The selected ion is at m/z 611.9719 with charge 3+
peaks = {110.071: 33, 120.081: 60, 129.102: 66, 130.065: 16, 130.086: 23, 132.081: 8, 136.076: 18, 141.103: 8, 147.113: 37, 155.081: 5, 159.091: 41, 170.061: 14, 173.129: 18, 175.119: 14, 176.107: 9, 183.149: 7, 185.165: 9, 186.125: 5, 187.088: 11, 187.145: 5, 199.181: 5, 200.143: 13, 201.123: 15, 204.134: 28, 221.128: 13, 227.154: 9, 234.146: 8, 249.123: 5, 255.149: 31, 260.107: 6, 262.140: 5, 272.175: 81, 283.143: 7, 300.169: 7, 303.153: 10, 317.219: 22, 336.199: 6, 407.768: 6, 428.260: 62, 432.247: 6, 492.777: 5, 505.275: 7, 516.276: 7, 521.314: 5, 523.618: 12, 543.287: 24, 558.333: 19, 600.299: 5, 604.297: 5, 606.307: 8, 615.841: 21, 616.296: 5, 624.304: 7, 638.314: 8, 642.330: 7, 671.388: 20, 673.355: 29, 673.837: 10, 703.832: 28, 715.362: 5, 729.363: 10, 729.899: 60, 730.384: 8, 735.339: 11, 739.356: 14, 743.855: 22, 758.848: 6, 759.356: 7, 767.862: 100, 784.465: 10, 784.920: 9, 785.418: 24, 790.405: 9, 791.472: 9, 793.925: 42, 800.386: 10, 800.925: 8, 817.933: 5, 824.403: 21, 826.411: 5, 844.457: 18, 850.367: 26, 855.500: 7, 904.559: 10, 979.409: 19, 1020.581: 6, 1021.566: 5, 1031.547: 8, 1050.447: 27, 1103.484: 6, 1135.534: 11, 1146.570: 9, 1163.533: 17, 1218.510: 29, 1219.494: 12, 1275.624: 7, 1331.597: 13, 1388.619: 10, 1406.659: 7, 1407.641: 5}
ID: RWGFGMDEALKDPVGR - 99%
Modified residues: none | Chemical formula: C81H124N24O23S | Monoisotopic mass: 1832.8992 Da | Intensity explained: 27% | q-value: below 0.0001 | Precursor neutral mass: 1832.894 Da
Identified fragments: 120.081 F immonium | 159.091 W immonium | 175.119 y1 | 336.199 y6^2+ | 428.260 y4 | 492.777 y9^2+ | 543.287 y5 | 604.297 b5 | 606.307 precursor-NH3^3+ | 671.388 y6 | 703.832 b12^2+ | 735.339 b6 | 743.855 b13-NH3^2+ | 784.465 y7 | 850.367 b7 | 855.500 y8 | 979.409 b8 | 1050.447 b9 | 1135.534 a10 | 1163.533 b10 | 1388.619 b12-H2O | 1406.659 b12

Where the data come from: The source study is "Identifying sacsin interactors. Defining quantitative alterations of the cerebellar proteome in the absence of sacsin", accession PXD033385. The study covers Homo sapiens and Mus musculus. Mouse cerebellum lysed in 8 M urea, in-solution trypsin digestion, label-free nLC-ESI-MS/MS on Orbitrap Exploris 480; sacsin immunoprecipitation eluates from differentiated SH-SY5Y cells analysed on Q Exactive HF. Conditions of this sample: strain: C57BL/6; material: cerebellum; genotype: wild type; extract: whole tissue lysate (8 M urea); method: Orbitrap Exploris 480. Proteins were digested with trypsin. Fragmentation: HCD.